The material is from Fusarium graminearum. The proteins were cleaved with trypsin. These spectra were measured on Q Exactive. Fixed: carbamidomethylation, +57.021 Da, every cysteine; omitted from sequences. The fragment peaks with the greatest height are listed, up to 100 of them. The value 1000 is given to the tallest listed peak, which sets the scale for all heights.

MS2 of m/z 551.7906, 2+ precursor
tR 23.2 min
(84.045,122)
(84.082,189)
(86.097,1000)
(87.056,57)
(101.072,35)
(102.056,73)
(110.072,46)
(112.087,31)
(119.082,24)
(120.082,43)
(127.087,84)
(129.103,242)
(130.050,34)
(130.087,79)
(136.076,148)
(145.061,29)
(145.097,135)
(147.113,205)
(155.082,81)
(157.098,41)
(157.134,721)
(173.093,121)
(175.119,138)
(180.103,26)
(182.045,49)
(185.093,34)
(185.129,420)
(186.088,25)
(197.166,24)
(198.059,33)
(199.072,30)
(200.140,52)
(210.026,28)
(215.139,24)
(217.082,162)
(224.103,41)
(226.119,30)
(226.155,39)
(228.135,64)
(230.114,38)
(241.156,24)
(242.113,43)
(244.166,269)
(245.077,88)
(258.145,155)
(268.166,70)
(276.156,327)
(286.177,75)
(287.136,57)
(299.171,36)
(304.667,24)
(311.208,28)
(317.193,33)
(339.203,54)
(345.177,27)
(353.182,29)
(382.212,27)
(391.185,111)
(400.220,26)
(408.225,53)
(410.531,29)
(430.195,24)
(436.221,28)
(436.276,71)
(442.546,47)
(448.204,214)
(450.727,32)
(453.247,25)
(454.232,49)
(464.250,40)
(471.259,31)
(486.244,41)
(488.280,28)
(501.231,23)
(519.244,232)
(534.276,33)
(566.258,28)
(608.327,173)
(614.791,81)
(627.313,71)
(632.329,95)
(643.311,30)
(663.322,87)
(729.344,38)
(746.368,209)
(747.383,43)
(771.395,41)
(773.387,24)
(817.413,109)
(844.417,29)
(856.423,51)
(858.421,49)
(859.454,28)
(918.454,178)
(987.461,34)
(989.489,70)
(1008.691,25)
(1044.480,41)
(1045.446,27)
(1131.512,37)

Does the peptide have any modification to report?
Yes. To report: deamidation on N9.

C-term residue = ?
Lysine [K].

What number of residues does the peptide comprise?
The peptide is 11 residues long.

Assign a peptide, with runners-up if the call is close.
LATANLAGN[Deamidated]EK (0.99)

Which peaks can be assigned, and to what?
84.05 → imm. E-H2O
84.08 → imm. K-NH3
86.10 → imm. L/I
87.06 → imm. N
102.06 → imm. E
129.10 → y1-H2O
130.09 → y1-NH3
145.10 → int. AT-CO
147.11 → y1
155.08 → int. AT-H2O
157.13 → a2
173.09 → int. AT
185.13 → b2
186.09 → int. AN
200.14 → int. NL-CO
217.08 → int. N[Deamidated]E-CO
228.14 → int. NL
245.08 → int. N[Deamidated]E
258.15 → y2-H2O
268.17 → b3-H2O
276.16 → y2
286.18 → b3
287.14 → int. TAN
299.17 → int. ANL
339.20 → b4-H2O
391.19 → y3
400.22 → int. TANL
430.20 → y4-H2O
448.20 → y4
450.73 → y9-H2O++
453.25 → b5-H2O
454.23 → b5-NH3
471.26 → b5
486.24 → y10-H2O++
501.23 → y5-H2O
519.24 → y5
632.33 → y6
729.34 → y7-NH3
746.37 → y7
817.41 → y8
918.45 → y9
989.49 → y10

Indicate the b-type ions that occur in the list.
b2, b3 and b5.

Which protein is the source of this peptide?
Eukaryotic translation initiation factor 3 subunit F (FUG_LOCUS35227, A0A2H3FKM3, Gibberella zeae), residues 305 to 315.